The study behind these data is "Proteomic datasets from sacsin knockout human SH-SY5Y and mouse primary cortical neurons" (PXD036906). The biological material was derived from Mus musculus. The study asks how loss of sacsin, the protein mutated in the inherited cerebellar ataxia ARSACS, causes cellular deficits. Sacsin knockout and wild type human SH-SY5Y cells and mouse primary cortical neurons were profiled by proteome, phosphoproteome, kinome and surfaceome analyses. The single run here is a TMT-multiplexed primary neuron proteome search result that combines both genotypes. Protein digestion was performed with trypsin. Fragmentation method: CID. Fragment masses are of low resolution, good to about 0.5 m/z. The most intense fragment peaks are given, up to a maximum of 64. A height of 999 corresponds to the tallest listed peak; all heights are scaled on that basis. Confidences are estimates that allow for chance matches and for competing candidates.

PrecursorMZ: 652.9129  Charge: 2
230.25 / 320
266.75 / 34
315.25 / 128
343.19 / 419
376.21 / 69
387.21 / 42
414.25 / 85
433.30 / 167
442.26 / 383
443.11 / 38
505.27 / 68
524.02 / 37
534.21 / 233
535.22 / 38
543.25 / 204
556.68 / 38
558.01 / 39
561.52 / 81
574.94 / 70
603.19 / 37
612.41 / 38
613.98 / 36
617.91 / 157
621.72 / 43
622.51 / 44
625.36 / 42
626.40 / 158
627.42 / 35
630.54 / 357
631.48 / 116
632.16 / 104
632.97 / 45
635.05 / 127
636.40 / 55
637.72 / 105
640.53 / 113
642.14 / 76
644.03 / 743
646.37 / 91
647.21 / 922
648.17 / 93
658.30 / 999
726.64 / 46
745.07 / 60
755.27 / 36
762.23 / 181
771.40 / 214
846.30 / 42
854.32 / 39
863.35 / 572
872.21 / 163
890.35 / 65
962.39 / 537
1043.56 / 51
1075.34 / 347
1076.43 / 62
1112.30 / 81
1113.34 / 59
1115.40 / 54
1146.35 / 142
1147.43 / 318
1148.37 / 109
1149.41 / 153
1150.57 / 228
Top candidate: (+229.16)-IVESGTLK(+229.16) - moderate, 70%; else something else - very weak, 30%
Neutral mass: 1303.811 Da
Fragment ions:
230.25 / 320 unassigned
266.75 / 34 unassigned
315.25 / 128 a1 or y4-H2O^2
343.19 / 419 b1
376.21 / 69 y1
387.21 / 42 unassigned
414.25 / 85 a2
433.30 / 167 unassigned
442.26 / 383 b2
443.11 / 38 b2+i
505.27 / 68 unassigned
524.02 / 37 unassigned
534.21 / 233 unassigned
535.22 / 38 unassigned
543.25 / 204 a3
556.68 / 38 unassigned
558.01 / 39 unassigned
561.52 / 81 unassigned
574.94 / 70 unassigned
603.19 / 37 unassigned
612.41 / 38 unassigned
613.98 / 36 unassigned
617.91 / 157 unassigned
621.72 / 43 unassigned
622.51 / 44 unassigned
625.36 / 42 unassigned
626.40 / 158 unassigned
627.42 / 35 unassigned
630.54 / 357 unassigned
631.48 / 116 unassigned
632.16 / 104 unassigned
632.97 / 45 unassigned
635.05 / 127 unassigned
636.40 / 55 unassigned
637.72 / 105 unassigned
640.53 / 113 unassigned
642.14 / 76 unassigned
644.03 / 743 parent-H2O^2
646.37 / 91 unassigned
647.21 / 922 y4
648.17 / 93 y4+i
658.30 / 999 b4
726.64 / 46 unassigned
745.07 / 60 unassigned
755.27 / 36 unassigned
762.23 / 181 unassigned
771.40 / 214 unassigned
846.30 / 42 y6-NH3
854.32 / 39 unassigned
863.35 / 572 y6
872.21 / 163 unassigned
890.35 / 65 unassigned
962.39 / 537 y7
1043.56 / 51 unassigned
1075.34 / 347 unassigned
1076.43 / 62 unassigned
1112.30 / 81 unassigned
1113.34 / 59 unassigned
1115.40 / 54 unassigned
1146.35 / 142 unassigned
1147.43 / 318 unassigned
1148.37 / 109 unassigned
1149.41 / 153 unassigned
1150.57 / 228 unassigned